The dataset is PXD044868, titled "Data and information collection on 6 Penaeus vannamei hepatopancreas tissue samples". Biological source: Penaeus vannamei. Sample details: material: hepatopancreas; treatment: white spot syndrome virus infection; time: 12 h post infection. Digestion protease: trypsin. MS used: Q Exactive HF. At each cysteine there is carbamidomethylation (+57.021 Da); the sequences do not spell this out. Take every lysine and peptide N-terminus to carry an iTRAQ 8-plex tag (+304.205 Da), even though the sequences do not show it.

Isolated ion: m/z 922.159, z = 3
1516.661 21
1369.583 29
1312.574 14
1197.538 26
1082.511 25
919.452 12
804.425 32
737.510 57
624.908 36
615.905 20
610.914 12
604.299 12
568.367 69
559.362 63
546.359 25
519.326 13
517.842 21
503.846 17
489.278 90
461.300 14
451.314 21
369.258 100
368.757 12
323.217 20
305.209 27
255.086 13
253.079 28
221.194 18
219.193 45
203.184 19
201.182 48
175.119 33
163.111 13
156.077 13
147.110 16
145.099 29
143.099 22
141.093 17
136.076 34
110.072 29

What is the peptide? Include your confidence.
KPSLTIFGN[+0.9840]DYDTVDGTGVR 98%

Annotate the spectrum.
369.26 b1++, 489.28 y5+, 568.37 b5++, 559.36 b5-H2O++, 737.51 b1+, 624.91 b6++, 136.08 Y immonium, 175.12 y1+, 804.43 y8+, 1369.58 y13+, 1197.54 y11+, 1082.51 y10+, 517.84 b4++, 1516.66 y14+, 615.91 b6-H2O++, 461.30 b3++, 1312.57 y12+, 604.30 y6+, 919.45 y9+

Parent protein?
UDP-glucose 4-epimerase (C7M84_014455, A0A423STC5), residues 216 to 235.